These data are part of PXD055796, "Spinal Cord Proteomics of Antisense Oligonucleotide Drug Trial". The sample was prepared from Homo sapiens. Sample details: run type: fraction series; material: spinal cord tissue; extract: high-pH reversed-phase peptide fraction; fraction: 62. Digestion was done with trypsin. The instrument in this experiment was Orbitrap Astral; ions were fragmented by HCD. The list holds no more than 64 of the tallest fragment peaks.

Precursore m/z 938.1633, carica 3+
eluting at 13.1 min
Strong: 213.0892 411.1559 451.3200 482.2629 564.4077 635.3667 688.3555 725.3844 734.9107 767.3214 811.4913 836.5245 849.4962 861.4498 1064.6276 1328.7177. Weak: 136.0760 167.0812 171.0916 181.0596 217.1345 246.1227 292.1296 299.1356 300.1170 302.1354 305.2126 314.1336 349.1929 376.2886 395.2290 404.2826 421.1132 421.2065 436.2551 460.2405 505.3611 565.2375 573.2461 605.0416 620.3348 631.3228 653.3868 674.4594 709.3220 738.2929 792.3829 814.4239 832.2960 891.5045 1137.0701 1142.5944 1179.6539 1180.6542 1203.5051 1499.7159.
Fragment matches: Y immonium = 136.0760, internal DPS = 300.1170, internal VSD = 302.1354, cleaved tag = 305.2126, internal PSE = 314.1336, a1 = 376.2886, b1 = 404.2826, y1 = 451.3200, y3-H2O = 635.3667, y3 = 653.3868, y10(2+) = 725.3844, b5 = 836.5245, y5 = 849.4962, b7 = 1064.6276, b8 = 1179.6539, b8 iso1 = 1180.6542
Proposed sequence: [TMTpro]-VVLGYLDDPSEDIQDPVSDK[TMTpro]
Reliability: 90%
Runners-up: none close
Modified residues: a TMTpro tag on the N-terminus and a TMTpro tag on K20
Monoisotopic mass: 2811.4675 Da
Bonds covered: 8 of 19
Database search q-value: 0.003
From protein: Phospholipase D1 (PLD1, Q13393)
Location: 962-981
Taxon: Homo sapiens
Measured neutral mass: 2811.468 Da
Order taken from the database: V2-Y5, L6-D7, P9-S10, E11-D15, P16-V17, S18-D19